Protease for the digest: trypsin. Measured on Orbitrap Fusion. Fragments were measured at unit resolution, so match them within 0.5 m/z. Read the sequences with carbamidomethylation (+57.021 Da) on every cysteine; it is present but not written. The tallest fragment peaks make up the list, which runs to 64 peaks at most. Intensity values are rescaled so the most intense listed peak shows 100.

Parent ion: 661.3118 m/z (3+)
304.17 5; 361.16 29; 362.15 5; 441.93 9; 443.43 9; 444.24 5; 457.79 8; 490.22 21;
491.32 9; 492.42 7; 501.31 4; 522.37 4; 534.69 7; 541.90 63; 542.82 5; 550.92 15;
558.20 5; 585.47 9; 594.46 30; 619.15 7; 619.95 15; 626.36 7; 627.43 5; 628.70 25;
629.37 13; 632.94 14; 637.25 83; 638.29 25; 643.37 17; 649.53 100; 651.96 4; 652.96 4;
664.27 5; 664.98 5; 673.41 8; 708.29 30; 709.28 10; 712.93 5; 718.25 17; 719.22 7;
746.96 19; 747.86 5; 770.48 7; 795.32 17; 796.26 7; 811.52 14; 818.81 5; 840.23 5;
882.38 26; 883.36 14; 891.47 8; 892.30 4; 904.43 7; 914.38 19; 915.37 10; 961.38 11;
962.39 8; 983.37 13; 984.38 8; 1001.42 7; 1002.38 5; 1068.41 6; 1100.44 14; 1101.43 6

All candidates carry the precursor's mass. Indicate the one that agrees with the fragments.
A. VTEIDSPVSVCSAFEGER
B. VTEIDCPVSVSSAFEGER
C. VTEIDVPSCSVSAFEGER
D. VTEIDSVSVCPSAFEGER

Option B. b and y ions that find a matching peak: 11 for A, 21 for B, 13 for C and 13 for D.

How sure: confident, 99%
Peak labels: 304.17 [y2], 361.16 [y3], 362.15 [y3 M+1], 441.93 [y8^2+], 490.22 [y4], 501.31 [b9^2+], 534.69 [y10^2+], 541.90 [b10-H2O^2+], 550.92 [b10^2+], 558.20 [b5], 585.47 [b11-H2O^2+], 594.46 [b11^2+], 619.15 [y5-H2O], 632.94 [y12^2+], 637.25 [y5], 638.29 [y5 M+1], 664.27 [b13-H2O^2+], 673.41 [b13^2+], 708.29 [y6], 709.28 [y6 M+1], 712.93 [y13^2+], 718.25 [b6], 719.22 [b6 M+1], 746.96 [b14^2+], 770.48 [y14^2+], 795.32 [y7], 796.26 [y7 M+1], 811.52 [b15^2+], 882.38 [y8], 883.36 [y8 M+1], 891.47 [y16^2+], 904.43 [b17^2+], 914.38 [b8], 915.37 [b8 M+1], 983.37 [b9-H2O], 984.38 [b9-H2O M+1], 1001.42 [b9], 1002.38 [b9 M+1], 1068.41 [y10], 1100.44 [b10], 1101.43 [b10 M+1]